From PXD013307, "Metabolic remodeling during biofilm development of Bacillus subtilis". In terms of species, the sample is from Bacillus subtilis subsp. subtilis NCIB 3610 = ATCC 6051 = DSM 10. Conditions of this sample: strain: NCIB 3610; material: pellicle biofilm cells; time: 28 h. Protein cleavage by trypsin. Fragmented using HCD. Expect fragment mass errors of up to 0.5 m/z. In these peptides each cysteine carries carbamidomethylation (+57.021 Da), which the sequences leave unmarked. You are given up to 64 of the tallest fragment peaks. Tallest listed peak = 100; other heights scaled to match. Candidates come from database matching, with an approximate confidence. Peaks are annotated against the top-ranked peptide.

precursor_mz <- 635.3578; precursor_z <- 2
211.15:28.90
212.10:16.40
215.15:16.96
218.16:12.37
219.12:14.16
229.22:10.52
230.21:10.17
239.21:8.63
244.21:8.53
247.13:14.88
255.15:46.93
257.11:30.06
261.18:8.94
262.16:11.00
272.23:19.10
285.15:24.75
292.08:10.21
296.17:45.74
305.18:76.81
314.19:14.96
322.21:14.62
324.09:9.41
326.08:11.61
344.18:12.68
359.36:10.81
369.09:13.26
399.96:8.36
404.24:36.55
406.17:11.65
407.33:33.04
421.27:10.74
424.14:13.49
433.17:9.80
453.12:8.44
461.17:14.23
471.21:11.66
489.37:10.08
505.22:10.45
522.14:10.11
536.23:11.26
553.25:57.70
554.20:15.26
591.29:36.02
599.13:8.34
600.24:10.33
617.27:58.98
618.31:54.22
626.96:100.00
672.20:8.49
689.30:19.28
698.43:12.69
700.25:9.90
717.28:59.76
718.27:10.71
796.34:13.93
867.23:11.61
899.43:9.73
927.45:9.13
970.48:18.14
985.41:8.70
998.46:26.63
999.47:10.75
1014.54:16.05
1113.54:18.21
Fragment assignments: y_2+ 272.23 | y_5+ 553.25 | y_8+ 796.34 | y_10+ 1014.54 | y_11+ 1113.54 | b_7+ 717.28 | b_9+ 927.45 | b_10+ 998.46 | y_3-NH3+ 326.08 | y_5-NH3+ 536.23 | b_7-NH3+ 700.25 | a_7+ 689.30 | a_9+ 899.43 | a_10+ 970.48 | y_5+ 13C 554.20 | b_7+ 13C 718.27 | b_10+ 13C 999.47
Putative peptide: RVFAGGEPLAPR, very high
Explained intensity: 26%; Bond coverage: 6 of 11; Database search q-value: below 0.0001; Order taken from the database: F3-A4, G5-E7, P8-L9, P11-R12